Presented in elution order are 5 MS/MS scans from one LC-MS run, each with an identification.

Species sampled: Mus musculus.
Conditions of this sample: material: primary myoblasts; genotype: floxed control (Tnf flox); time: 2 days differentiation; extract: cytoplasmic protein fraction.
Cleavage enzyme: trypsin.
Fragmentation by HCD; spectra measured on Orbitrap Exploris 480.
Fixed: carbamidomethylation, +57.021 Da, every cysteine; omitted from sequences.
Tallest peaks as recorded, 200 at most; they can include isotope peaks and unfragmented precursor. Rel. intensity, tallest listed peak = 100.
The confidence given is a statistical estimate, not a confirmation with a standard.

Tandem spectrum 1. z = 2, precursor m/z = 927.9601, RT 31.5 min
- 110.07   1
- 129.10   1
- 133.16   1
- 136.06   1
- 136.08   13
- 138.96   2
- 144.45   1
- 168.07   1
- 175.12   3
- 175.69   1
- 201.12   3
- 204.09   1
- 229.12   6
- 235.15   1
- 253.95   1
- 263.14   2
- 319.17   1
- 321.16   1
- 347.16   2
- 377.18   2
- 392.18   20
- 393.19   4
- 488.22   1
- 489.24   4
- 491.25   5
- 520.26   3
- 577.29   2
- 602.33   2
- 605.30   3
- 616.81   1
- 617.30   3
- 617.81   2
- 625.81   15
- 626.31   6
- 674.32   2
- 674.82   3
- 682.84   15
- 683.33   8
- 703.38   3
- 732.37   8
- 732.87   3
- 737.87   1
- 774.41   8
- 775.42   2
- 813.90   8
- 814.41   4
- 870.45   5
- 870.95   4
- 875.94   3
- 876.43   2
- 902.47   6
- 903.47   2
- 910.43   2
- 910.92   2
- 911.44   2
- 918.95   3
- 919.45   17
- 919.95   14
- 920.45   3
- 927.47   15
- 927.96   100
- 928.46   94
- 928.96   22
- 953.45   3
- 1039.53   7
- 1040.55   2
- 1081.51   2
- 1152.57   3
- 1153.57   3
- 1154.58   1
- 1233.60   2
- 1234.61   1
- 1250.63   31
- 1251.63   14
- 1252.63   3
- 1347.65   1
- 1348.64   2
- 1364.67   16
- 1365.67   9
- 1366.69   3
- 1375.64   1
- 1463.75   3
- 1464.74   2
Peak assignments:
- prec++, 927.96
- prec++ isotope, 928.46
- y11+, 1250.63
- prec++ 2nd isotope, 928.96
- b3+, 392.18
- prec-NH3++, 919.45
- y12+, 1364.67
- y11++, 625.81
- y12++, 682.84
- y11+ isotope, 1251.63
- prec-NH3++ isotope, 919.95
- Y immonium, 136.08
- y12+ isotope, 1365.67
- y12++ isotope, 683.33
- y14++, 813.90
- y13++, 732.37
- y7+, 774.41
- y9+, 1039.53
- y8+, 902.47
- b2+, 229.12
- y11++ isotope, 626.31
- b4+, 491.25
- y15++, 870.45
- y4+, 489.24
- y14++ isotope, 814.41
- y15++ isotope, 870.95
- b3+ isotope, 393.19
- y11-NH3++, 617.30
- y6+, 703.38
- b8+, 953.45
- y1+, 175.12
- y13+, 1463.75
- y10+, 1153.57
- a2+, 201.12
- y13++ isotope, 732.87
- prec-H2O++, 918.95
- y12-NH3++ isotope, 674.82
- y11+ 2nd isotope, 1252.63
- b5+, 605.30
- y9++, 520.26
- prec-NH3++ 2nd isotope, 920.45
- b9+, 1081.51
- y7+ isotope, 775.42
- y12-NH3++, 674.32
- y11-NH3+, 1233.60
- y5+, 602.33
- int. YVN, 377.18
- int. YV, 263.14
- y10++, 577.29
- y8+ isotope, 903.47
- y11-NH3++ isotope, 617.81
- H immonium, 110.07
- y10+ isotope, 1154.58
- y11-H2O++, 616.81
- y12-NH3+, 1347.65
- y11-NH3+ isotope, 1234.61
- int. YV-CO, 235.15
Shortlist:
  DLYVNPNHQATLGQER - 0.99
Modified residues: none; Chemical formula: C79H123N25O27; Calculated monoisotopic mass: 1853.9020 Da; Intensity explained: 90%; Stretches of unproven order: G13-E15

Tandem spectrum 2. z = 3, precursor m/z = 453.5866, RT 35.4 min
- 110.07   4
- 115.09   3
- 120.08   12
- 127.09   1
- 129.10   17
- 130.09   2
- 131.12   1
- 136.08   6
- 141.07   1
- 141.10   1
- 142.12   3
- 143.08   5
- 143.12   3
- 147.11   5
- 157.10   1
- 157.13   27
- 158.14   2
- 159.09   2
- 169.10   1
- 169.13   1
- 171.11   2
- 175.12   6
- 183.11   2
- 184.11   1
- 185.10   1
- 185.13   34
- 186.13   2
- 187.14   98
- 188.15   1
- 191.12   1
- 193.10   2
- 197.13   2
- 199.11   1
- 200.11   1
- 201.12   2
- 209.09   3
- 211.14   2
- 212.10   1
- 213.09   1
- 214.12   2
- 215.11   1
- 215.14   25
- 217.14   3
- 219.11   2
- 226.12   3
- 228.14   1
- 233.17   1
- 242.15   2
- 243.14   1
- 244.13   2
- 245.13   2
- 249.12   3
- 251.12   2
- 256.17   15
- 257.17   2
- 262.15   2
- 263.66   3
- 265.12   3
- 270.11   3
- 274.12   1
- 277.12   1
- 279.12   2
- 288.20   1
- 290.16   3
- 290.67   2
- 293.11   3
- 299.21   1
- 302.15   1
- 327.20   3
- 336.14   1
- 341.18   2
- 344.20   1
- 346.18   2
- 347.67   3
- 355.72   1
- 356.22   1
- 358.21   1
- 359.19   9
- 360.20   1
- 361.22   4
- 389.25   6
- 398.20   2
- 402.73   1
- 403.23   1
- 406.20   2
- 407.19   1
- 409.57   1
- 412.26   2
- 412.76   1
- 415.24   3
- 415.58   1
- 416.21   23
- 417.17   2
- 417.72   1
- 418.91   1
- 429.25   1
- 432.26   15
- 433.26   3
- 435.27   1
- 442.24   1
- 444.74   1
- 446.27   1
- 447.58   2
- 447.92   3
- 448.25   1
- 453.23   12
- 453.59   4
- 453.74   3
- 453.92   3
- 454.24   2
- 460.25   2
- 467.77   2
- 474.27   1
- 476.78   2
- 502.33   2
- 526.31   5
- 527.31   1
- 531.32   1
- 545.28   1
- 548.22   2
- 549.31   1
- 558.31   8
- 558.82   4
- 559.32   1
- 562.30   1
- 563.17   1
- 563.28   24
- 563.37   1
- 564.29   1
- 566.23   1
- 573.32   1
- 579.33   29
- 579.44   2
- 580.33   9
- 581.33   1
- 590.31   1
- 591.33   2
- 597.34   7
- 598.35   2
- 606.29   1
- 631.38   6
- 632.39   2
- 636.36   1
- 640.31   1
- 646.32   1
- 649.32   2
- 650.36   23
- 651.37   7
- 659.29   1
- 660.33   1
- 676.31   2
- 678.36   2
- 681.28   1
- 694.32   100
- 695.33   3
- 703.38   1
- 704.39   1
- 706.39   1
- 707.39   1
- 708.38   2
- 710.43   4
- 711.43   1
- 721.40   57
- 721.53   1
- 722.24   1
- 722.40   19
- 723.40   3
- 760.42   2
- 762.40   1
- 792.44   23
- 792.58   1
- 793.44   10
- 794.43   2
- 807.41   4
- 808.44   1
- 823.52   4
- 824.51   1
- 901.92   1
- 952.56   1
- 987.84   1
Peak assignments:
- y5-H2O+, 579.33
- y5-H2O+ isotope, 580.33
- y9++, 558.31
- y5+, 597.34
- Y immonium, 136.08
- y1+, 175.12
- y3+, 389.25
- y4+, 526.31
- H immonium, 110.07
- y9++ isotope, 558.82
- y7+, 823.52
- y6+, 710.43
- b2-H2O+, 226.12
- prec-NH3+++, 447.92
- y4++, 263.66
- y10+++, 415.24
- y7++, 412.26
- prec-H2O+++, 447.58
- b5+, 649.32
- b2+, 244.13
- y8-H2O++, 467.77
- y5-NH3++, 290.67
- y8++, 476.78
- y5+ isotope, 598.35
- y5-H2O+ 2nd isotope, 581.33
- y6++, 355.72
- y10+++ isotope, 415.58
- y9++ 2nd isotope, 559.32
- y9-H2O++, 549.31
- y6+ isotope, 711.43
- y4+ isotope, 527.31
- prec-NH3+++ isotope, 448.25
- y2+, 288.20
- b3+, 407.19
- y6++ isotope, 356.22
- y8+, 952.56
- b6+, 762.40
Shortlist:
  DKYELLAHTIR - 0.90
Modified residues: none; Chemical formula: C61H99N17O18; Calculated monoisotopic mass: 1357.7354 Da; Intensity explained: 15%; Stretches of unproven order: none
Apparently also in the isolation window: LAAAFAVSR (2+), giving b2+ 185.13, b3+ 256.17, b4+ 327.20, y3+ 361.22, y4+ 432.26, b5+ 474.27, y6+ 650.36, y7+ 721.40, y8+ 792.44

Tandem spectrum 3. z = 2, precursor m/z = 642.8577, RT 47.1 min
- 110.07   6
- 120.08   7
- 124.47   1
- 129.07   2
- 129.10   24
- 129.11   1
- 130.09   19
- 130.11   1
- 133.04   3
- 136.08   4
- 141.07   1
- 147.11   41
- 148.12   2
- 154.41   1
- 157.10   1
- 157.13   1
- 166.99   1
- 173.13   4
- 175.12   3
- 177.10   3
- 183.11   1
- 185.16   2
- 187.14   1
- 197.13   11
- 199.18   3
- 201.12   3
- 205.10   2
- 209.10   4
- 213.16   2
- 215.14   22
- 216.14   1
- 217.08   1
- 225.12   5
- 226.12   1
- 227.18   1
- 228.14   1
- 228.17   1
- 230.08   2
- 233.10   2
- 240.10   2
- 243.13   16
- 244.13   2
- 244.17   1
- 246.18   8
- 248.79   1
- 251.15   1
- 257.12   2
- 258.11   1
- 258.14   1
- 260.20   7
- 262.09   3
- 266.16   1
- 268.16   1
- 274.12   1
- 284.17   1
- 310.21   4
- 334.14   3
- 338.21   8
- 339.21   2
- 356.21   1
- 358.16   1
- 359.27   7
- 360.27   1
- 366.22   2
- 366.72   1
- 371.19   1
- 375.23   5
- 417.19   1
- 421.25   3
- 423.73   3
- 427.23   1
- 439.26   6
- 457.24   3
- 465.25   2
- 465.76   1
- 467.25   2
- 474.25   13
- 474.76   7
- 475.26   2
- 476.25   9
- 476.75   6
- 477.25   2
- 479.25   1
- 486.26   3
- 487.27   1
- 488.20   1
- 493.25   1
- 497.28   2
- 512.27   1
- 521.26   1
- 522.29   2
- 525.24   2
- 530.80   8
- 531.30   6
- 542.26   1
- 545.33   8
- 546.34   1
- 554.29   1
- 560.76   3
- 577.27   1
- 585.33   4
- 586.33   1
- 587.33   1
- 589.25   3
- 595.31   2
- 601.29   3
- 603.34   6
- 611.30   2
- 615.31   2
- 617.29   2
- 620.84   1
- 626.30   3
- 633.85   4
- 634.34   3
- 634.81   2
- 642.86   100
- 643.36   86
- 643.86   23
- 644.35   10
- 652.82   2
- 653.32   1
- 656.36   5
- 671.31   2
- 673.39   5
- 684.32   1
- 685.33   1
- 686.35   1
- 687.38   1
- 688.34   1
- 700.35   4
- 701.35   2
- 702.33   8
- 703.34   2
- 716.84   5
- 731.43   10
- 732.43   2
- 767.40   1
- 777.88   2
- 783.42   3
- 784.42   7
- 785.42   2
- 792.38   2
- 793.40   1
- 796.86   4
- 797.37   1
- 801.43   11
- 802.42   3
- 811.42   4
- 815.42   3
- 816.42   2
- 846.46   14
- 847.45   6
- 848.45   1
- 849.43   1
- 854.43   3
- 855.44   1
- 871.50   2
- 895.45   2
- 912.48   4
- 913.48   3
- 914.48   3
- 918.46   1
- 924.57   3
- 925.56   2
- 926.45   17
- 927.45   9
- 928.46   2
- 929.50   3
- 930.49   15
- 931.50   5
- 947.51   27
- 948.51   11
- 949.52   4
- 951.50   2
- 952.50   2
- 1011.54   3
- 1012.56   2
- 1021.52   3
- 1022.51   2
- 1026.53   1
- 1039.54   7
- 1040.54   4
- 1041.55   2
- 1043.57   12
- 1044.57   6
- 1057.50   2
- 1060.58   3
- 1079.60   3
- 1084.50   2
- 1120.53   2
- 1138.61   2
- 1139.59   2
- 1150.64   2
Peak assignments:
- prec++, 642.86
- prec++ isotope, 643.36
- y1+, 147.11
- y8+, 947.51
- y1-H2O+, 129.10
- prec++ 2nd isotope, 643.86
- int. IT, 215.14
- y1-NH3+, 130.09
- b8+, 926.45
- y8-NH3+, 930.49
- y7+, 846.46
- y8++, 474.25
- y9-NH3+, 1043.57
- y8+ isotope, 948.51
- a2+, 197.13
- y6+, 731.43
- b8+ isotope, 927.45
- b3+, 338.21
- y9++, 530.80
- y2+, 246.18
- b9+, 1039.54
- y8++ isotope, 474.76
- y3+, 359.27
- y9++ isotope, 531.30
- y9-NH3+ isotope, 1044.57
- y5+, 603.34
- b4+, 439.26
- y8-NH3+ isotope, 931.50
- b2+, 225.12
- b9+ isotope, 1040.54
- prec-H2O++, 633.85
- y8+ 2nd isotope, 949.52
- b7+, 811.42
- a3+, 310.21
- y5-H2O+, 585.33
- a9+, 1011.54
- prec-NH3++, 634.34
- y8-H2O+, 929.50
- int. KEDL, 486.26
- y7++, 423.73
- b9-H2O+, 1021.52
- int. II-CO, 199.18
- b4-H2O+, 421.25
- y9+, 1060.58
- y9-NH3++, 522.29
- int. LV-CO, 185.16
- y6+ isotope, 732.43
- b10+, 1138.61
- int. LV, 213.16
- y1+ isotope, 148.12
- b9+ 2nd isotope, 1041.55
- y8++ 2nd isotope, 475.26
- y6++, 366.22
- y8-H2O++, 465.25
- b3+ isotope, 339.21
- int. IT-CO, 187.14
- y5-H2O+ isotope, 586.33
- b7-H2O+, 793.40
- int. KE, 258.14
- y2-H2O+, 228.17
- int. IT isotope, 216.14
- b5+, 554.29
- int. EDL, 358.16
- int. DKED, 488.20
- y8-H2O++ isotope, 465.76
- int. II, 227.18
- y6++ isotope, 366.72
- int. TD, 217.08
- y3+ isotope, 360.27
- y1-H2O+ isotope, 130.11
Shortlist:
  (-17.03)-QIITDKEDLVK - 0.99
Modified residues: cyclisation to pyroglutamate on the N-terminus; Chemical formula: C57H97N13O20; Calculated monoisotopic mass: 1283.6973 Da; Intensity explained: 65%; Stretches of unproven order: Q1-I2

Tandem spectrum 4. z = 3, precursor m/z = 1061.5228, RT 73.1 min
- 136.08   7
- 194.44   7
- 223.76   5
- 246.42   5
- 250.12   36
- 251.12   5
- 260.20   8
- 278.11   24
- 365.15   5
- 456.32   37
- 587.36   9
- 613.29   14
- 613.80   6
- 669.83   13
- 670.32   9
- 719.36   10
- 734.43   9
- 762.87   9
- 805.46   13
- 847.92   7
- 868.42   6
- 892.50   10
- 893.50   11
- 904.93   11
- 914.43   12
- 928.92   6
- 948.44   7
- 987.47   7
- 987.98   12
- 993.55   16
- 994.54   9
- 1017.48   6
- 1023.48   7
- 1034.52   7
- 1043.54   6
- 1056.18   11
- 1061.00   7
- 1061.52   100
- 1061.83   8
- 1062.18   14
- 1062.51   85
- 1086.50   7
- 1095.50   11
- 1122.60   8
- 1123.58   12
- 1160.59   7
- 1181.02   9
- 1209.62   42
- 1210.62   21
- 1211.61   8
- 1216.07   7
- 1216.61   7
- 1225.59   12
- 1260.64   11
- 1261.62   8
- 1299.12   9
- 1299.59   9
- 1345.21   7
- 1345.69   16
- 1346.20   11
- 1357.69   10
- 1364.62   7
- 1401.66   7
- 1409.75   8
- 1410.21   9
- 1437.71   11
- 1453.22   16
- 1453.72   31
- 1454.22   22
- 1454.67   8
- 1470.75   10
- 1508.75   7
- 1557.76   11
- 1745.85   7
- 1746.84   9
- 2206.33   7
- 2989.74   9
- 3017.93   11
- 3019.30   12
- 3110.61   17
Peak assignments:
- prec+++, 1061.52
- y11+, 1209.62
- y4+, 456.32
- a2+, 250.12
- y13-NH3+, 1453.72
- b2+, 278.11
- y11+ isotope, 1210.62
- y9+, 993.55
- y27++, 1453.22
- b11++, 613.29
- b12++, 669.83
- y7+, 805.46
- y17-NH3++, 914.43
- b20++, 1095.50
- b13+, 1437.71
- b17-H2O++, 904.93
- y14+, 1557.76
- y8+ isotope, 893.50
- y13+, 1470.75
- b13++, 719.36
- y8+, 892.50
- b14++, 762.87
- y5+, 587.36
- b22-NH3++, 1181.02
- y16+ isotope, 1746.84
- y12-NH3++, 670.32
- y6+, 734.43
- y10+, 1122.60
- y2+, 260.20
- b9+, 987.47
- y22++, 1216.61
- b23-H2O++, 1216.07
- b20-H2O++, 1086.50
- y16+, 1745.85
- Y immonium, 136.08
- y25++, 1345.21
- b16-H2O++, 847.92
- b3+, 365.15
- a2+ isotope, 251.12
Shortlist:
  NYSEGLSVHTHIVSTSNFSETSAFMPVLK - 0.99
Modified residues: none; Chemical formula: C141H216N36O46S; Calculated monoisotopic mass: 3181.5390 Da; Intensity explained: 57%; Stretches of unproven order: N1-Y2, G5-S7, V8-H9, T10-H11, N17-F18, P26-V27, L28-K29

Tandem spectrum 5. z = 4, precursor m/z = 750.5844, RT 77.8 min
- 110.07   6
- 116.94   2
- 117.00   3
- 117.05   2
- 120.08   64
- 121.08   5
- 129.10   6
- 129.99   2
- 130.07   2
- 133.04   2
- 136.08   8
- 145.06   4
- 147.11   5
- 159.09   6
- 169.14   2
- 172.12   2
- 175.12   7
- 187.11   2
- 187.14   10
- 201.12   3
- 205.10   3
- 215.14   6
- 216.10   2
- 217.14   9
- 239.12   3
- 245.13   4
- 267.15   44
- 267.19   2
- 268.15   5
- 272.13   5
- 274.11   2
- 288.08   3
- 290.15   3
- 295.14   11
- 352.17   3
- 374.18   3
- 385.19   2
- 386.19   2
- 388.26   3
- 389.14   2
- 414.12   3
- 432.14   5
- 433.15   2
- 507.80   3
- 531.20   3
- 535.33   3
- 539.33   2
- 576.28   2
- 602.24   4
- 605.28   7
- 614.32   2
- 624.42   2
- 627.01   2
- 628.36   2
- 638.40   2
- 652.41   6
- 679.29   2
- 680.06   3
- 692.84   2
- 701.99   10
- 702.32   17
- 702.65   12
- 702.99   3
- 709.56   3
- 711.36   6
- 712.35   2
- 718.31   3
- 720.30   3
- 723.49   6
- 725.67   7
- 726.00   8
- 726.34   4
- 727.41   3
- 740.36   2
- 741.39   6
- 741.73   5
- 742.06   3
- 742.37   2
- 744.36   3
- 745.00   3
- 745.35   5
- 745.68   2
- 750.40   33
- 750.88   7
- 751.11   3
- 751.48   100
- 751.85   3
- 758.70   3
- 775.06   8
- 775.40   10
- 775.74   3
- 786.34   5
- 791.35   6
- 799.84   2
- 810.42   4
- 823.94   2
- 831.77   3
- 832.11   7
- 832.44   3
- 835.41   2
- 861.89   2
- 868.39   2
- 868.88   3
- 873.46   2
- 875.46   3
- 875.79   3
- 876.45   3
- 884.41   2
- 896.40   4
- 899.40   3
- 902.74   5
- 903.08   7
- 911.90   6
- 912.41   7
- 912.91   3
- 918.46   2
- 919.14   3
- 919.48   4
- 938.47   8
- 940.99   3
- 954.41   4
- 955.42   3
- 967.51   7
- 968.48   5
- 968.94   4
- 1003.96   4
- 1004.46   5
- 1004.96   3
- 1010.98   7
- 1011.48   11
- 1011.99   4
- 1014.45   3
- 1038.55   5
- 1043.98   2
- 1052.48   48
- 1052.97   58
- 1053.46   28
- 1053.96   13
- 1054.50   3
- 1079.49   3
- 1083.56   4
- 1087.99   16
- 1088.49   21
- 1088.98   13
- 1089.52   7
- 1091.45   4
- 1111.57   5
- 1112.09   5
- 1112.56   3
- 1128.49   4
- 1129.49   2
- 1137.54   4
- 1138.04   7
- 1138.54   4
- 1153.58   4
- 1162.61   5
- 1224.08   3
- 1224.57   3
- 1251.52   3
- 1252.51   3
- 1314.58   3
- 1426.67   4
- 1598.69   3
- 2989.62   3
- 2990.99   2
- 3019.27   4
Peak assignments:
- F immonium, 120.08
- y17++, 1052.48
- a2+, 267.15
- y18++ isotope, 1088.49
- y17+++ isotope, 702.32
- y18++, 1087.99
- y17+++ 2nd isotope, 702.65
- b2+, 295.14
- y17+++, 701.99
- Y immonium, 136.08
- y1+, 175.12
- y19++ isotope, 1138.04
- y18+++, 725.67
- y4+, 605.28
- H immonium, 110.07
- W immonium, 159.09
- y6+, 791.35
- y14++, 911.90
- F immonium isotope, 121.08
- y16++ isotope, 1004.46
- int. GDV, 272.13
- a2+ isotope, 268.15
- y16++, 1003.96
- int. GS, 145.06
- y19++, 1137.54
- y19++ 2nd isotope, 1138.54
- b9+, 896.40
- y8+, 1091.45
- y7+, 954.41
- y16++ 2nd isotope, 1004.96
- int. FG, 205.10
- y11++, 718.31
- y9+, 1251.52
- b3+, 352.17
- y2+, 290.15
- int. LS, 201.12
- y7+ isotope, 955.42
- y12+, 1598.69
- y9+ isotope, 1252.51
- b19-H2O++, 1014.45
- y19+++, 758.70
- y5+, 720.30
- y18-NH3++, 1079.49
- y17-NH3++, 1043.98
- y12++, 799.84
- y13++, 868.39
- C(cam) immonium, 133.04
Shortlist:
  FFGSDGDVAPALSHYALCHYADWEDR - 0.99
Modified residues: only the fixed ones; Chemical formula: C135H183N35O42S; Calculated monoisotopic mass: 2998.2981 Da; Intensity explained: 37%; Stretches of unproven order: S4-D7, A11-L12, A16-L17, W23-E24